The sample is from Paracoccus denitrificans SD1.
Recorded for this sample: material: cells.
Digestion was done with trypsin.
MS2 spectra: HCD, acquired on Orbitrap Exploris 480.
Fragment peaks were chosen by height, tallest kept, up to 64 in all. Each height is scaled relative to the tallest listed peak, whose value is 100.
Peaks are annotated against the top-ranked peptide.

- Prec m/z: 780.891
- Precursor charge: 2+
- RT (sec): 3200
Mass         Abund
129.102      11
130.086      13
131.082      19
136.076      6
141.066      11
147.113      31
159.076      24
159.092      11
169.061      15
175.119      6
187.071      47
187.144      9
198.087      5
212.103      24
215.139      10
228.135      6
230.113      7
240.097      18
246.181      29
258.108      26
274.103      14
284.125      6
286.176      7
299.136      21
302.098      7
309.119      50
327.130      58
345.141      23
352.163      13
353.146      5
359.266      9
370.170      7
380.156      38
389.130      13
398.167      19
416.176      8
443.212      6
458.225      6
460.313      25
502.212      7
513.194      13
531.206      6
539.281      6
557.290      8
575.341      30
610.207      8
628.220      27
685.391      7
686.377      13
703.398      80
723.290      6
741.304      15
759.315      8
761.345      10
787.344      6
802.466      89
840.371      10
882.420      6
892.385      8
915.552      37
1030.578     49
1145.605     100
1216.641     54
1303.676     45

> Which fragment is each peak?
y1 at 147.11; y2 at 246.18; y3 at 359.27; y4 at 460.31; y5 at 575.34; y6 at 703.40; y7 at 802.47; y8 at 915.55; y9 at 1030.58; y10 at 1145.61; y11 at 1216.64; y12 at 1303.68; b2 at 187.07; b3 at 258.11; b4 at 345.14; b5 at 416.18; b6 at 531.21; b8 at 759.32; y1-H2O at 129.10; y1-NH3 at 130.09; y6-H2O at 685.39; y6-NH3 at 686.38; b2-H2O at 169.06; b3-H2O at 240.10; b4-H2O at 327.13; b5-H2O at 398.17; b6-H2O at 513.19; b7-H2O at 628.22; b8-H2O at 741.30; b9-H2O at 840.37; a2 at 159.08; a3 at 230.11; int. TI-CO at 187.14; int. TI at 215.14; int. VQ at 228.14; int. SAD at 274.10; int. ADD at 302.10; int. SADD at 389.13; int. DDLV at 443.21; int. QDTI at 458.23

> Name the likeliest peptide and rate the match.
1. EGASADDLVQDTIVK: secure, 99%

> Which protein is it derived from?
RNA polymerase sigma factor (Pden_2820, A1B5W0), residues 39 to 53.